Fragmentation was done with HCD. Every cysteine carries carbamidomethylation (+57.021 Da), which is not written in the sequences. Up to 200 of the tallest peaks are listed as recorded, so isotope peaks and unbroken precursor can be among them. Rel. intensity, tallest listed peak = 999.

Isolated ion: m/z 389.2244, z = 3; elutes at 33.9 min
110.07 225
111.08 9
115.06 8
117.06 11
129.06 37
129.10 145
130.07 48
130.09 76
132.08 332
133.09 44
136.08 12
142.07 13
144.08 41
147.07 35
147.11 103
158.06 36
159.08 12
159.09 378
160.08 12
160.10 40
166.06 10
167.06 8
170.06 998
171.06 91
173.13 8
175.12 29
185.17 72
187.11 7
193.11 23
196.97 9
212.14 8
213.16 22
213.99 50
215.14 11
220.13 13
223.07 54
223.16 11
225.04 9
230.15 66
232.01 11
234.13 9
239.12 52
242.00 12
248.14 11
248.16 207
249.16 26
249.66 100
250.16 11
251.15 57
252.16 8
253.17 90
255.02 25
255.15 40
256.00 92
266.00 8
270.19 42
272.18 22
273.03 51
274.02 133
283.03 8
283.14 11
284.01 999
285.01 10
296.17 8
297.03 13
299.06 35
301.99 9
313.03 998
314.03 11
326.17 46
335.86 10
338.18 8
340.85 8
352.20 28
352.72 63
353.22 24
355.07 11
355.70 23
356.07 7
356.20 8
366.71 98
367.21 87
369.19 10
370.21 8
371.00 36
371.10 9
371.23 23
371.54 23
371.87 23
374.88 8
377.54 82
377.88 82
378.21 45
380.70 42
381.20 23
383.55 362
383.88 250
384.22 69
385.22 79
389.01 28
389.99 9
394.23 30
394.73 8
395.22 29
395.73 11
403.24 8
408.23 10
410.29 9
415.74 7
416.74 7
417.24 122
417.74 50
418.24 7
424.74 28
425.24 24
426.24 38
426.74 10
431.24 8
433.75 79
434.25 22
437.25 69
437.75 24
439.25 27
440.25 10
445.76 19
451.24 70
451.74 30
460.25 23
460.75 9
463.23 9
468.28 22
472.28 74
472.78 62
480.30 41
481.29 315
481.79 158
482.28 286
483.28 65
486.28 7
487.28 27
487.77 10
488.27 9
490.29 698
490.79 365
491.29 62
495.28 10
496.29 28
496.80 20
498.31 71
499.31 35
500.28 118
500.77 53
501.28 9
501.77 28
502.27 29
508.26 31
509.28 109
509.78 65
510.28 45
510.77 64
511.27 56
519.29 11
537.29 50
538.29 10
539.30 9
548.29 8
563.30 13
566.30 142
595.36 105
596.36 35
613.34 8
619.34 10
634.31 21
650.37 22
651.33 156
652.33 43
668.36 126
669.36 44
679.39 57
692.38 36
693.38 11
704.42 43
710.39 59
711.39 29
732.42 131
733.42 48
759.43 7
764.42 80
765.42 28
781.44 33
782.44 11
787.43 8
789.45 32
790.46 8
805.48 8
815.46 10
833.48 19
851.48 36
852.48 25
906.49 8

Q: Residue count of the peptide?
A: A total of 9 residues.

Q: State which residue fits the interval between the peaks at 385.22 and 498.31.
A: It works out to 113.09, which fits leucine or isoleucine (L/I) (residue mass 113.08).

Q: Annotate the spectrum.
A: y1 147.11, y2 248.16, y3 385.22, y3(2+) 193.11, y4 498.31, y4(2+) 249.66, y5 613.34, y6 710.39, y6(2+) 355.70, y7(2+) 433.75, y8(2+) 490.29, b5 668.36, b6 781.44, y1-H2O 129.10, y1-NH3 130.09, y2-H2O 230.15, y3-H2O 367.21, y4-H2O 480.30, y6-H2O 692.38, y7-H2O(2+) 424.74, y8-H2O(2+) 481.29, b3-NH3 439.25, b3-NH3(2+) 220.13, b5-NH3 651.33, b5-NH3(2+) 326.17, b6-NH3 764.42, b7-NH3(2+) 451.24, b8-NH3(2+) 501.77, a2 272.18, parent-NH3(3+) 383.55, internal IHT 352.20, internal RPD 369.19, internal PDIH 463.23, internal LRPD 482.28, H immonium 110.07, W immonium 159.09, H immonium iso1 111.08, W immonium iso1 160.10, y2 iso1 249.16, y4(2+) iso1 250.16, y6(2+) iso1 356.20, parent-NH3(3+) iso1 383.88, parent-NH3(3+) iso2 384.22, y7-H2O(2+) iso1 425.24, y7(2+) iso1 434.25, b3-NH3 iso1 440.25, b7-NH3(2+) iso1 451.74, y8-H2O(2+) iso1 481.79, internal LRPD iso1 483.28, y8(2+) iso1 490.79, y8(2+) iso2 491.29, y4 iso1 499.31, b8-NH3(2+) iso1 502.27, b5-NH3 iso1 652.33, b5 iso1 669.36, y6 iso1 711.39, b6-NH3 iso1 765.42, b6 iso1 782.44

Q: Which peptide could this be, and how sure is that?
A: WLRPDIHTK
P(correct): 90%
Not ruled out: WLRPDLHTK (confidence 10%)
I/L variants: identical fragment masses.

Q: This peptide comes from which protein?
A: Zinc finger protein 483 (ZNF483, Q8TF39), residues 80 to 88 (shared; other genes: 4).

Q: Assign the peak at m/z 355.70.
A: m/z 355.70 is due to y6(2+), that is, the last 6 residues (PDIHTK), charge 2+.

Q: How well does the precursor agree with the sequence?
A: Against the calculated m/z of 389.2207, the error is +9.4 ppm.